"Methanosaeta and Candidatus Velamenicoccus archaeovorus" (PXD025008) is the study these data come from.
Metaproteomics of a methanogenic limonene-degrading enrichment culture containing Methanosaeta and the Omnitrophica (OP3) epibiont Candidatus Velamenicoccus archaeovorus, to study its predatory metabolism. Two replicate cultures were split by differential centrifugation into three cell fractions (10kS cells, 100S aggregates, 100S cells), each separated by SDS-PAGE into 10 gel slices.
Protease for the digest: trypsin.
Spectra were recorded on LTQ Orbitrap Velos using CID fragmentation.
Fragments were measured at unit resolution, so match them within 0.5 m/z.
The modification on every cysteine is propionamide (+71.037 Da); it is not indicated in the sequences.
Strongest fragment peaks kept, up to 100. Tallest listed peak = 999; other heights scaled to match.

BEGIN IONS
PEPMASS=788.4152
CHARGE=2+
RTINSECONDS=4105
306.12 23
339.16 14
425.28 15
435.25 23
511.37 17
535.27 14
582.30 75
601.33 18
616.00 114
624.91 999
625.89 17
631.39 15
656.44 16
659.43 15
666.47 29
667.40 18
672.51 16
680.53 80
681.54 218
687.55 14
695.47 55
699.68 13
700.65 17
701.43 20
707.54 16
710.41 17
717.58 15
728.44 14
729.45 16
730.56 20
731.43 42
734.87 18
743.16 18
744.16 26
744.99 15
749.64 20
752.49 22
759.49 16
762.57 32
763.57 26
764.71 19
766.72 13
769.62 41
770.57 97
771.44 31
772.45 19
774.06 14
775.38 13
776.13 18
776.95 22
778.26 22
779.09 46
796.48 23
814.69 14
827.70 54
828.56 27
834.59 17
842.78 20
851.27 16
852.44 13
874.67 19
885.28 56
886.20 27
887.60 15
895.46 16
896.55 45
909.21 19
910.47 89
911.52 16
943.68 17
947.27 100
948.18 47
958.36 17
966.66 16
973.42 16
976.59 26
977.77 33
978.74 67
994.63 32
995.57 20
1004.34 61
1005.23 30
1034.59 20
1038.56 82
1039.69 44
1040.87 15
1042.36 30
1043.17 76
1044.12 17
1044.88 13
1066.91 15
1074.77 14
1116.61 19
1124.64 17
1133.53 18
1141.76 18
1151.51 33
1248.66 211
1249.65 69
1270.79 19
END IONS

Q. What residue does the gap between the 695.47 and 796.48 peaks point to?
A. The match is threonine (T): gap 101.01, residue mass 101.05.

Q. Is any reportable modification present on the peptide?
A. No reportable modification.

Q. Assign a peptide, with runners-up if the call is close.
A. VDIPLQNTIFEMR (99%)

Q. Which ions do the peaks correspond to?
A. 306.12 = y(2), 435.25 = y(3), 582.30 = y(4), 616.00 = y(10)-H2O++, 624.91 = y(10)++, 666.47 = b(6), 681.54 = y(11)++, 695.47 = y(5), 752.49 = a(7), 762.57 = b(7)-H2O, 796.48 = y(6), 910.47 = y(7), 911.52 = y(7) isotope, 976.59 = b(9)-H2O, 994.63 = b(9), 995.57 = b(9) isotope, 1038.56 = y(8), 1039.69 = y(8) isotope, 1248.66 = y(10), 1249.65 = y(10) isotope

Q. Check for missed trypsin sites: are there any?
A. No missed cleavages.

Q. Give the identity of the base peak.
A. m/z 624.91 corresponds to y(10)++, i.e. the last 10 residues (PLQNTIFEMR), charge 2+.